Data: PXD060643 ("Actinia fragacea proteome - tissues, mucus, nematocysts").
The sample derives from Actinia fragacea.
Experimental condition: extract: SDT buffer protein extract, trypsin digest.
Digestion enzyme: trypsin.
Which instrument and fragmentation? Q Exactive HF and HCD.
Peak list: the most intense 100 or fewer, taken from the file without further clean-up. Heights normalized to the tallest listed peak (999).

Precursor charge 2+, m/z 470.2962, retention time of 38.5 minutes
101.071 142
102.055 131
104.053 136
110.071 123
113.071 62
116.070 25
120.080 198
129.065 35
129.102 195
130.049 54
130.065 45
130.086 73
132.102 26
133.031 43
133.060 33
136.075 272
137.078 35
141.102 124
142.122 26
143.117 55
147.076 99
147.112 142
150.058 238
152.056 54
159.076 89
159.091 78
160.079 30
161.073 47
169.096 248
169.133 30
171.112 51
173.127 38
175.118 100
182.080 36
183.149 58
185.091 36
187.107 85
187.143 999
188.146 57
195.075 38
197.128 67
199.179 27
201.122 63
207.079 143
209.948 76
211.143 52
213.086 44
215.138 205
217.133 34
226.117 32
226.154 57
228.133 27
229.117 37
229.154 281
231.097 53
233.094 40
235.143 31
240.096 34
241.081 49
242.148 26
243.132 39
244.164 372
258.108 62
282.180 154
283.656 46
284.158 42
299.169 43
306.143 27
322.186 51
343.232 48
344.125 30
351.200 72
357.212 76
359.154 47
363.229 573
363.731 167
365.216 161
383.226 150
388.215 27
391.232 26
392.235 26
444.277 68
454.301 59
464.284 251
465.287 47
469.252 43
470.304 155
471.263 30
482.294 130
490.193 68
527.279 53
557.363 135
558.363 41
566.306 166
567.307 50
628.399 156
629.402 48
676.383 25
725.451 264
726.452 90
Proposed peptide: TIPAITVPK - 0.99
Formula: C44H78N10O12 | Calculated mass: 938.5801 Da | Precursor error: -2.4 ppm | Cleavages seen: 7 of 8 | Protein match: Phosphatidylinositol-binding clathrin assembly protein LAP-like (LOC116291322, A0A6P8HNZ9) | Location: 296-304 | Specificity: one end was not made by the enzyme | Order not fixed by the main ion series: T1-I2
Annotation: a2 187.143, y7(2+) 363.229, y2 244.164, y7 725.451, b2 215.138, y1-18 129.102, y7(2+) isotope 363.731, b4-18 365.216, y6 628.399, internal IPA 282.180, b4 383.226, y1 147.112, y5 557.363, internal PAITV 482.294, y7 isotope 726.452, y1-17 130.086, y4 444.277, b2-18 197.128, a2 isotope 188.146, y2-18 226.154, y3 343.232, y6 isotope 629.402, y5 isotope 558.363